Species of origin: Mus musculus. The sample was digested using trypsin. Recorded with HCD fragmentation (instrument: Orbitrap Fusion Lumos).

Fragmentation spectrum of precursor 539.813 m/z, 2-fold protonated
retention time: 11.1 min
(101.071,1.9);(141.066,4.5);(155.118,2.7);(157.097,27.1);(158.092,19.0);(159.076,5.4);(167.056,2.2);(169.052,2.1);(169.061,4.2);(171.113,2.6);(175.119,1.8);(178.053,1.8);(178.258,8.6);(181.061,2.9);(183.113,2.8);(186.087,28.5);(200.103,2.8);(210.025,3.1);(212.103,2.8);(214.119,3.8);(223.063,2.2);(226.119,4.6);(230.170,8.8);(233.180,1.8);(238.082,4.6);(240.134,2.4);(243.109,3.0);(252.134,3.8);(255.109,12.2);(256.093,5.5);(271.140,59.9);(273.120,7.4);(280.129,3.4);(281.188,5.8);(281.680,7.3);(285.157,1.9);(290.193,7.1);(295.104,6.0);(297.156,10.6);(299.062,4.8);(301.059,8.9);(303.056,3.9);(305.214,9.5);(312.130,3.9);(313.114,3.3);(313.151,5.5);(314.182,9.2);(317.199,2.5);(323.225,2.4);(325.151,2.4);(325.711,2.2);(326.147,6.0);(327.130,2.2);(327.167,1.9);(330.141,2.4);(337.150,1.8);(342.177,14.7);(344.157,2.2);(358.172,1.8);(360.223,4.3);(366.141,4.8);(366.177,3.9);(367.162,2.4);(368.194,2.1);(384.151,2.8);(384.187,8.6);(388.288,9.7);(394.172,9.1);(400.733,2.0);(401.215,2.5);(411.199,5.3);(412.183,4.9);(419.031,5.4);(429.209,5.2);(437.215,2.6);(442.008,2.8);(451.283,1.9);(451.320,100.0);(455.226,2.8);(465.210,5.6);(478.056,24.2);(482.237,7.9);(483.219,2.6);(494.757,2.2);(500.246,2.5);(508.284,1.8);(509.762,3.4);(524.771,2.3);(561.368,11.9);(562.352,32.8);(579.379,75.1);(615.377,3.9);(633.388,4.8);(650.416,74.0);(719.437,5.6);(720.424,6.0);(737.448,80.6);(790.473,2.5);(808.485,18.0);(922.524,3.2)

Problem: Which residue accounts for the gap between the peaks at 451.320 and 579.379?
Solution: The distance between the peaks is 128.059, which fits the residue mass of glutamine (Q), 128.059.

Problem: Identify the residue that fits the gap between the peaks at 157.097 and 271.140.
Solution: They sit 114.043 apart, and that matches asparagine (N) (residue mass 114.043).

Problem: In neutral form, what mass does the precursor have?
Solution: The expression (m/z − 1.00728) × 2 evaluates to 1077.611 Da.

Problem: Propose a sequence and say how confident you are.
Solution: GVNASAQK(+304.21)
P(correct): 99%

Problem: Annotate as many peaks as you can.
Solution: y1 = 451.320, y2 = 579.379, y3 = 650.416, y4 = 737.448, y5 = 808.485, y6 = 922.524, b2 = 157.097, b3 = 271.140, b4 = 342.177, b5 = 429.209, b6 = 500.246, y2-H2O = 561.368, y2-NH3 = 562.352, y3-NH3 = 633.388, y4-H2O = 719.437, y4-NH3 = 720.424, y4-H2O^2+ = 360.223, y5-H2O = 790.473, b4-NH3 = 325.151, b5-H2O = 411.199, b5-NH3 = 412.183, b6-H2O = 482.237, b6-NH3 = 483.219, a4 = 314.182, a5 = 401.215, int AS-H2O = 141.066, int NA-CO = 158.092, int AS = 159.076, int NA = 186.087, int AQ = 200.103, int VN = 214.119, int NAS-H2O = 255.109, int NAS = 273.120, int VNA = 285.157, int NASA = 344.157, int ASAQ = 358.172, Q immonium = 101.071, tag ion = 305.214